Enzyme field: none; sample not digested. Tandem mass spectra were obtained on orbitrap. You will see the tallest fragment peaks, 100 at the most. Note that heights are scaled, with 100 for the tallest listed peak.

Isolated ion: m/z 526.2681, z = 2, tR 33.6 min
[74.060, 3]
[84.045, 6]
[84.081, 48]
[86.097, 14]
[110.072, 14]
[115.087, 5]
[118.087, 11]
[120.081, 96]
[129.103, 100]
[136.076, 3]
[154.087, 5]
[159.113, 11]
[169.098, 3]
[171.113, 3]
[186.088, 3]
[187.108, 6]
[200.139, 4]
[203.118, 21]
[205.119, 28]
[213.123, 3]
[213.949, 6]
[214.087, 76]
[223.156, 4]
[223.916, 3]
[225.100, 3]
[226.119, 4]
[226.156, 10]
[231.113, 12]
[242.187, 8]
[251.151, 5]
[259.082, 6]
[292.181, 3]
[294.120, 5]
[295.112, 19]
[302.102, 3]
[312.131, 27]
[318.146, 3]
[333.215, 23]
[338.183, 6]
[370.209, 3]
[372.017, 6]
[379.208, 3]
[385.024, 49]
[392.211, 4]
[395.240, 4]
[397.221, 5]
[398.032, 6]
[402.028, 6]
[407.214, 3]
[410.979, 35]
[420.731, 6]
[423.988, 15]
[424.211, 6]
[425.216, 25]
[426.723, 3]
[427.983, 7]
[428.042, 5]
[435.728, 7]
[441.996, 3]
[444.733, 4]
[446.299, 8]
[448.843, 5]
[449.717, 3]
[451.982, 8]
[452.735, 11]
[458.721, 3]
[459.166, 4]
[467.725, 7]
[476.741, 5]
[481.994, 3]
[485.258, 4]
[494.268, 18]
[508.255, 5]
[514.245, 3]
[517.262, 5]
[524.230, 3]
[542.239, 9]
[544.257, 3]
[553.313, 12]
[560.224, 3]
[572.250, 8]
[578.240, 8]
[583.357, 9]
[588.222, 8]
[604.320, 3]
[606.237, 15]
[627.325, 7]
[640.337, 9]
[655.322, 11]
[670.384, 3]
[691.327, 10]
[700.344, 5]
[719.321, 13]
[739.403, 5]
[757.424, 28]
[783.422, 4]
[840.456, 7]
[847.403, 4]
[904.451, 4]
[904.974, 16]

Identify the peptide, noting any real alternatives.
FM[Oxidation]SSHIKSV
Posterior probability: 0.99

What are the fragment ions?
- y1, 118.087
- y2, 205.119
- y3, 333.215
- y4, 446.299
- y5, 583.357
- y5^2+, 292.181
- y6, 670.384
- y7, 757.424
- y8, 904.451
- y8^2+, 452.735
- b2, 295.112
- b5, 606.237
- b6, 719.321
- b7, 847.403
- b7^2+, 424.211
- b8^2+, 467.725
- y2-18, 187.108
- y7-18, 739.403
- y7-18^2+, 370.209
- y8-64, 840.456
- y8-64^2+, 420.731
- b2-64, 231.113
- b3-64, 318.146
- b5-64, 542.239
- b5-18, 588.222
- b6-64, 655.322
- b7-64, 783.422
- b8-18^2+, 458.721
- a5, 578.240
- a6, 691.327
- precursor-64^2+, 494.268
- precursor-18^2+, 517.262
- int SSH-18, 294.120
- int SSH, 312.131
- int SHI, 338.183
- int SSHI, 425.216
- int M[Oxidation]SSH, 459.166
- Imm-K-17, 84.081
- Imm-L/I, 86.097
- Imm-H, 110.072
- Imm-F, 120.081